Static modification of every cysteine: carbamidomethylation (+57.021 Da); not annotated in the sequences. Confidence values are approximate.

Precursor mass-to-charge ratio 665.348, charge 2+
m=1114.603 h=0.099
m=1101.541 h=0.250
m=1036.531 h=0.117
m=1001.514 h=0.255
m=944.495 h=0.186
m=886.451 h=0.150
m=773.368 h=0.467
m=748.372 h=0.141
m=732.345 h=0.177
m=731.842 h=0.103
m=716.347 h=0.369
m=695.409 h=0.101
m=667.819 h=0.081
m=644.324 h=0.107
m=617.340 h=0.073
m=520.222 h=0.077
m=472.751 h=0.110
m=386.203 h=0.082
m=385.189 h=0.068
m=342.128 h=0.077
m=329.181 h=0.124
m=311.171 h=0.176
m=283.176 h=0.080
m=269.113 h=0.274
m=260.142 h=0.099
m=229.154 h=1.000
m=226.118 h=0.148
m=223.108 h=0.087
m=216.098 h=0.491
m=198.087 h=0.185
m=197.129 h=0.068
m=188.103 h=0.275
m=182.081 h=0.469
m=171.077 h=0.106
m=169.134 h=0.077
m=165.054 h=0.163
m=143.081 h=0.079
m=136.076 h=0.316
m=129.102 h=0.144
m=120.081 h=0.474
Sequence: NTLGPVMKMEPL, 0.99
Mods: none | Elemental formula: C58H100N14O17S2 | Bonds covered: 5 of 11 | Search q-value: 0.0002 | Protein match: AP-2 complex subunit beta (AP2B1, P63010) | Protein positions: 789-800 | Species: Homo sapiens | Observed mass: 1328.681 Da
Marked peaks: 169.134 internal-PV-CO, 188.103 a(2), 197.129 internal-PV, 198.087 b(2)-H2O, 216.098 b(2), 229.154 y(2), 260.142 internal-MK, 311.171 b(3)-H2O, 329.181 b(3), 385.189 internal-GPVM, 386.203 b(4), 472.751 y(8)++, 520.222 internal-MKME, 716.347 internal-PVMKME, 748.372 y(6), 944.495 y(8), 1001.514 y(9), 1101.541 b(10), 1114.603 y(10)

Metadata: The sample is from Homo sapiens. The study asks whether arginines in the RG-rich regions of the human RNA-binding protein PRRC2B are methylated. HA-tagged PRRC2B was immunoprecipitated from transfected HEK 293T cells, digested with chymotrypsin and analysed by LC-MS/MS to map methylated arginines. Conditions of this sample: strain: HEK 293T; extract: chymotrypsin digest. The protein sample was treated with chymotrypsin for digestion. Instrument: Q Exactive (fragmentation by HCD).